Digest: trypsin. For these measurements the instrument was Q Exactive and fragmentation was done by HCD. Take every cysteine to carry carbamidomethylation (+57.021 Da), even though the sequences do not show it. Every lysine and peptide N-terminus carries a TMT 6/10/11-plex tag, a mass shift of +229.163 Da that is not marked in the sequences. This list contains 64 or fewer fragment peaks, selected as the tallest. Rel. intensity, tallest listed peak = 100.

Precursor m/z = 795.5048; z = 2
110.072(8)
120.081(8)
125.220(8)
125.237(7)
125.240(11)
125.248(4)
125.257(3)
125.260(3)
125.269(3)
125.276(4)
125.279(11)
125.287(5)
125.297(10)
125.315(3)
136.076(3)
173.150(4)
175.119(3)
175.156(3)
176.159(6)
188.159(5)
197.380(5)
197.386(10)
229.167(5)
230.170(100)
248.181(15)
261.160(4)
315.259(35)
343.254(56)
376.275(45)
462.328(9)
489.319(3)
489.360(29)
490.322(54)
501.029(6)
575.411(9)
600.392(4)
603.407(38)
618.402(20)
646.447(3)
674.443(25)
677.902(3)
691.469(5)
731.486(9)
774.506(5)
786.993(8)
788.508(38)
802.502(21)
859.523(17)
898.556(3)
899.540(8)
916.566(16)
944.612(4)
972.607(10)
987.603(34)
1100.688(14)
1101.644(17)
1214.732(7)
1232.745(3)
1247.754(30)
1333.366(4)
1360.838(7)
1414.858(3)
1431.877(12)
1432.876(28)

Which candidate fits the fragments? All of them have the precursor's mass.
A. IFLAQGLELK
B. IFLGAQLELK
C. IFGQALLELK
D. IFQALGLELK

Choice A (IFLAQGLELK).

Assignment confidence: 0.99
Fragment matches: 230.17 (tag ion), 343.25 (b1), 490.32 (b2), 376.28 (y1), 788.51 (y5), 603.41 (b3), 315.26 (a1), 987.60 (y7), 1247.75 (y9), 489.36 (y2), 674.44 (b4), 802.50 (b5), 618.40 (y3), 859.52 (b6), 1101.64 (b8), 916.57 (y6), 1100.69 (y8), 972.61 (b7), 462.33 (a2), 575.41 (a3), 731.49 (y4), 899.54 (y6-NH3), 120.08 (imm F), 786.99 (p-NH3++), 1214.73 (b9), 774.51 (a5), 600.39 (y3-H2O), 944.61 (a7), 261.16 (int FL), 898.56 (y6-H2O), 646.45 (a4)